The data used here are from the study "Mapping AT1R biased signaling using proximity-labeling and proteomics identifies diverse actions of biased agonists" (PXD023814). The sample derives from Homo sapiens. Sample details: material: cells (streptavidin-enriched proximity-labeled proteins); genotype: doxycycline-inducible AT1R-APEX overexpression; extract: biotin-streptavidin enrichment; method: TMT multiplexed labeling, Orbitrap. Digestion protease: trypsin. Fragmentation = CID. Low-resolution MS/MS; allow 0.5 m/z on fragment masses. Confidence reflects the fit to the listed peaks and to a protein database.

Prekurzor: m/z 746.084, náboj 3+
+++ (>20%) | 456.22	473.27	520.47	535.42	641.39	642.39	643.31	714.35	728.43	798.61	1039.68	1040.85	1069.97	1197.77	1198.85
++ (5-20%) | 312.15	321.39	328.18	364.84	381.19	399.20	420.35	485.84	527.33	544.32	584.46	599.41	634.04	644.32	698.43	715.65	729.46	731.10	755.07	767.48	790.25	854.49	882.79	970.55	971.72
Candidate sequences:
1) (tmt)-VEANVPMVQPDVSPAPK(tmt) (99%)
PTMs: a TMT 6/10/11-plex tag on the N-terminus and a TMT 6/10/11-plex tag on K17; Chemical formula: C94[13C]8H168N22[15N]2O29S; Intensity explained: 88%; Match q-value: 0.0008; Source protein: NHS-like protein 1 (NHSL1, Q5SYE7); Residues: 1280-1296; Measured neutral mass: 2235.230 Da; Order not shown by the fragments: V1-A3, V5-P6, P10-V12, P16-K17
Assigned peaks:
mz,ion
321.39,y4++
364.84,y5++
420.35,b6++
456.22,y2-NH3
473.27,y2
485.84,b7++
520.47,y8++
527.33,y3-NH3
535.42,b8++
544.32,y3
584.46,y9++
599.41,b9++
634.04,y10++
641.39,y4
642.39,y4 isotope
643.31,b4
644.32,b4 isotope
714.35,a5
728.43,y5
729.46,y5 isotope
755.07,b12++
798.61,b13++
854.49,y14++
882.79,b15++
970.55,b7
971.72,b7 isotope
1039.68,y8
1040.85,y8 isotope
1197.77,b9
1198.85,b9 isotope